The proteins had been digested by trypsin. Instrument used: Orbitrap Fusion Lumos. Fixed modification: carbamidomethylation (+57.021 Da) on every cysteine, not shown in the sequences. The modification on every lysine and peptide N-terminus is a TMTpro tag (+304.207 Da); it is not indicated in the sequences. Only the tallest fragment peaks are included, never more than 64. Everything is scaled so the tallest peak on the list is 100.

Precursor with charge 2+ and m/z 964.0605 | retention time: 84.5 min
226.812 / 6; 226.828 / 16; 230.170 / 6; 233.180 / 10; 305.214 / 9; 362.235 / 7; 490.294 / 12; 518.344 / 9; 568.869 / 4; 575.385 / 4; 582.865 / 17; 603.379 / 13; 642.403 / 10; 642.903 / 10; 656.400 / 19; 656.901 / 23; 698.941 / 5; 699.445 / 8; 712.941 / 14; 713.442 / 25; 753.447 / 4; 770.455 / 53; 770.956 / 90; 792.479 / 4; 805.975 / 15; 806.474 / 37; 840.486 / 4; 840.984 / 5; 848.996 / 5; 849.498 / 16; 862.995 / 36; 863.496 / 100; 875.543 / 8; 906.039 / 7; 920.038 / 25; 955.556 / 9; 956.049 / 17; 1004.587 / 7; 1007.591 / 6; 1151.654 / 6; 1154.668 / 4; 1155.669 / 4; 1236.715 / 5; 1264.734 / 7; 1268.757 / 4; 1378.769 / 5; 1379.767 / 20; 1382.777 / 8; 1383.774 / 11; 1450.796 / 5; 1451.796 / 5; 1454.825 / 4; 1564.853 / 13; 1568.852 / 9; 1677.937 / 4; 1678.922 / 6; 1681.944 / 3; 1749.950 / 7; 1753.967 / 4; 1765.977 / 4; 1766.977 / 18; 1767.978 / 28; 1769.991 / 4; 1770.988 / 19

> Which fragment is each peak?
  362.24 b1
  490.29 b2
  603.38 b3
  656.40 b6^2
  712.94 b7^2
  770.46 b8^2
  805.98 b9^2
  863.00 b10^2
  575.39 a3
  955.56 p-NH3^2
  305.21 tag ion
  656.90 b6^2 13C
  770.96 b8^2 13C
  956.05 p-NH3^2 13C

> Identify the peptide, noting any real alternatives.
GQLKEFLDANLA, probability 0.99

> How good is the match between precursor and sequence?
The mass error is -0.4 ppm, as the calculated m/z is 964.0609.